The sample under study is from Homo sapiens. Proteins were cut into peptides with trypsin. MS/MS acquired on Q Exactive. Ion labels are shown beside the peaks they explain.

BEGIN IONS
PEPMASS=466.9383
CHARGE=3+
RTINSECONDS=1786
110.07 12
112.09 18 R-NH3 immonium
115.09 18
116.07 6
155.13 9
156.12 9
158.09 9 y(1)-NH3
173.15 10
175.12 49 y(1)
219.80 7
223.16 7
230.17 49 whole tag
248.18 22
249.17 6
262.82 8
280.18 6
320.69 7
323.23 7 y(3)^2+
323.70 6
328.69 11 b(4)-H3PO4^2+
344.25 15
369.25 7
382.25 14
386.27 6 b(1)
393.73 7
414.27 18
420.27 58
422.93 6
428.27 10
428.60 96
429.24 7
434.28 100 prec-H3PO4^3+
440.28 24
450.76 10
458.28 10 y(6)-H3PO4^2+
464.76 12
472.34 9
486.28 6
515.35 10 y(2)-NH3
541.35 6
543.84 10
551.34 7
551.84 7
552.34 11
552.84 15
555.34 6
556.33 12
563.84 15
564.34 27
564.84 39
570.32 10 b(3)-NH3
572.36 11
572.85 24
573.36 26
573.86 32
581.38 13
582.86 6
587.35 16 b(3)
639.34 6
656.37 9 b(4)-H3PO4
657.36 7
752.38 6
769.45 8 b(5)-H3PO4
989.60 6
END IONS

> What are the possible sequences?
[TMT6plex]-RSNS[Phospho]IK[TMT6plex]R [98%]

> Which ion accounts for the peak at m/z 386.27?
m/z 386.27, ion b(1), the first residue (R), charge 1+.

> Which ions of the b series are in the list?
b1 and b3.